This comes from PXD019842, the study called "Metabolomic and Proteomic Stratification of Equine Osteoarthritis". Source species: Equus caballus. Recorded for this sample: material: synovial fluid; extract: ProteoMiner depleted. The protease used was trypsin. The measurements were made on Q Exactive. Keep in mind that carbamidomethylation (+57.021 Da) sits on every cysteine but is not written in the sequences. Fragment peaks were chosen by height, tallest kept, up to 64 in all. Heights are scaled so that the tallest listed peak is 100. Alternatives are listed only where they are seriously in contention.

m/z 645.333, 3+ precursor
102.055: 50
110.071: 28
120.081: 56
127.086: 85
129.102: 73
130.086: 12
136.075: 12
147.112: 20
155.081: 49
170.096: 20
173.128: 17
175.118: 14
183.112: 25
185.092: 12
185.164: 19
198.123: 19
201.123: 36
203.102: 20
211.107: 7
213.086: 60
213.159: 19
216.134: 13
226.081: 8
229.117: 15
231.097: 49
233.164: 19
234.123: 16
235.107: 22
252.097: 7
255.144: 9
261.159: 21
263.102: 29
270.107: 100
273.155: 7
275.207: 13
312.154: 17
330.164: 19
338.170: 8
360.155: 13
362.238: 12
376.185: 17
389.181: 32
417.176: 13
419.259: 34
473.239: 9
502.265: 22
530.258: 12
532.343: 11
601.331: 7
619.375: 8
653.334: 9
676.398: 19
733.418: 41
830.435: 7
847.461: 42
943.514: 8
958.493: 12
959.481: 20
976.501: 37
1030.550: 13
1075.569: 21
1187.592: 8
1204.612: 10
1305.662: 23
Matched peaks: Imm-E 102.055 | Imm-F 120.081 | a2 127.086 | y1-H2O 129.102 | y1-NH3 130.086 | y1 147.112 | b2 155.081 | int. VT-CO 173.128 | int. VT-H2O 183.112 | int. PD-CO 185.092 | int. LV-CO 185.164 | int. SK-H2O 198.123 | int. VT 201.123 | int. TE-CO 203.102 | int. EV-H2O 211.107 | int. PD 213.086 | int. LV 213.159 | int. SK 216.134 | int. EV 229.117 | int. TE 231.097 | int. FL-CO 233.164 | int. DF-CO 235.107 | b3-H2O 252.097 | int. GSK-H2O 255.144 | int. FL 261.159 | int. DF 263.102 | b3 270.107 | int. GSK 273.155 | y2 275.207 | int. VTE-H2O 312.154 | int. VTE 330.164 | int. PDF 360.155 | y3 362.238 | int. DFL 376.185 | a4 389.181 | b4 417.176 | y4 419.259 | int. PDFL 473.239 | a5 502.265 | b5 530.258 | y5 532.343 | y6 619.375 | y13²⁺ 653.334 | y7 676.398 | y8 733.418 | y9-NH3 830.435 | y9 847.461 | b9 958.493 | y10-NH3 959.481 | y10 976.501 | y11 1075.569 | y12-NH3 1187.592 | y12 1204.612 | y13 1305.662
Suggested sequence: GPDFLVTEVENGGSLGSKK (secure)
Mods: none
Chemical formula: C84H136N22O30
Matched intensity: 91%
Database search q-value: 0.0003
Protein: Pyruvate kinase (PKM, A0A3Q2I196)
Protein positions: 255-273
Order not shown by the fragments: G1-P2